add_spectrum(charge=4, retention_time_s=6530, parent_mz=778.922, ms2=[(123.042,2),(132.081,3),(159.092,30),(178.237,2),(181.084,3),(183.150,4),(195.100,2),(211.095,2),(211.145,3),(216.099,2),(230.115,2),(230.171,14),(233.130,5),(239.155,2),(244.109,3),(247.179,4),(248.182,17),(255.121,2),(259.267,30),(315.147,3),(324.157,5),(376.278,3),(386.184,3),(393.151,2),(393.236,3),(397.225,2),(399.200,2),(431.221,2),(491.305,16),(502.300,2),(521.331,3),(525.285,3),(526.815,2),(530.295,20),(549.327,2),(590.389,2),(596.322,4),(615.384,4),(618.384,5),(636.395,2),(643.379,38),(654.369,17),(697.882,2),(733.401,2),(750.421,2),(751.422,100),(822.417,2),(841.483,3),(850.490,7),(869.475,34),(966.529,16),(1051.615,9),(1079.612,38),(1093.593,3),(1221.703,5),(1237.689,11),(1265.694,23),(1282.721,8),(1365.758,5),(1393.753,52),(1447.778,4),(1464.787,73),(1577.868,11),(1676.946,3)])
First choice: (+229.16)-YHLPEPLWQAIVNTQGWVPYK(+229.16)D
Certainty: firm
Modified residues: a TMT 6/10/11-plex tag on the N-terminus and a TMT 6/10/11-plex tag on K21; Elemental formula: C143[13C]8H220N32[15N]2O37; Calculated monoisotopic mass: 3111.6588 Da; Matched intensity: 82%; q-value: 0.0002; Species: Bacillus subtilis
Identified fragments: immonium W 159.092, internal-LP-CO 183.150, internal-LP 211.145, internal-NT 216.099, internal-TQ 230.115, tag ion 230.171, internal-GW 244.109, internal-WQ 315.147, internal-PEP 324.157, internal-WQA 386.184, b1 393.236, internal-PLW 397.225, y2 491.305, a2 502.300, internal-YK(+229.16) 521.331, internal-PLWQ 525.285, b2 530.295, internal-PLWQA 596.322, a3 615.384, internal-PYK(+229.16) 618.384, b3 643.379, y3 654.369, y4 751.422, a5 841.483, y5 850.490, b5 869.475, b6 966.529, a7 1051.615, b7 1079.612, y7 1093.593, b8 1265.694, a9 1365.758, b9 1393.753, b10 1464.787, b11 1577.868, b12 1676.946

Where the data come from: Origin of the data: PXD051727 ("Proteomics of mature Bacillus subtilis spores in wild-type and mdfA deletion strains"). Sample from Bacillus subtilis PY79. Recorded for this sample: strain: PY79; material: mature spores; extract: high pH reversed-phase peptide fraction; fraction: 8. Proteins were subjected to digestion with trypsin. The instrument in this experiment was Orbitrap Fusion.